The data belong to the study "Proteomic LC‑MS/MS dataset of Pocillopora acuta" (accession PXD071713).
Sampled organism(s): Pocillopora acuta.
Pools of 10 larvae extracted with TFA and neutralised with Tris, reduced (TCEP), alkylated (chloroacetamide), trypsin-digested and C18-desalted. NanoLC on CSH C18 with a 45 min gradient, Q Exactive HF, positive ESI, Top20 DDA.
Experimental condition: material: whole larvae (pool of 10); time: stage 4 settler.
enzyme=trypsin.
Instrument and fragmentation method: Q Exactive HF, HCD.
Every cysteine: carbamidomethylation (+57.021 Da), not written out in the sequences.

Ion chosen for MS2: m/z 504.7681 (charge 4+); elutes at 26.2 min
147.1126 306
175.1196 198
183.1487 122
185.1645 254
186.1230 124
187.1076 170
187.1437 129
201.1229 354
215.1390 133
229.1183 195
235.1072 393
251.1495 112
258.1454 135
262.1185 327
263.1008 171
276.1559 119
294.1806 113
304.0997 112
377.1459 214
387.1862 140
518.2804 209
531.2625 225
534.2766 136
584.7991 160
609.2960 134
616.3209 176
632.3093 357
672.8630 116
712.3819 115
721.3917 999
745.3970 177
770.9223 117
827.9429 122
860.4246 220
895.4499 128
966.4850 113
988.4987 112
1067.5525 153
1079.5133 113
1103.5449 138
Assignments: 175.1196: y1, 187.1076: a2, 187.1437: int. IT-CO, 201.1229: int. DI-CO, 215.1390: int. IT, 229.1183: int. DI, 235.1072: int. DF-CO, 262.1185: int. FN, 263.1008: int. DF, 377.1459: int. DFN, 531.2625: y4, 616.3209: y10++, 632.3093: y5, 672.8630: y11++, 712.3819: y12-H2O++, 721.3917: y12++, 745.3970: y6, 770.9223: y13++, 827.9429: y14++, 860.4246: y7, 988.4987: y8, 1103.5449: y9
Proposed sequence: VDFNVPLKDKDITNNQR (firm)
Modified residues: none | Formula: C87H142N26O29 | Calculated mass: 2015.0436 Da | Error: -0.2 ppm | Bonds covered: 12 of 16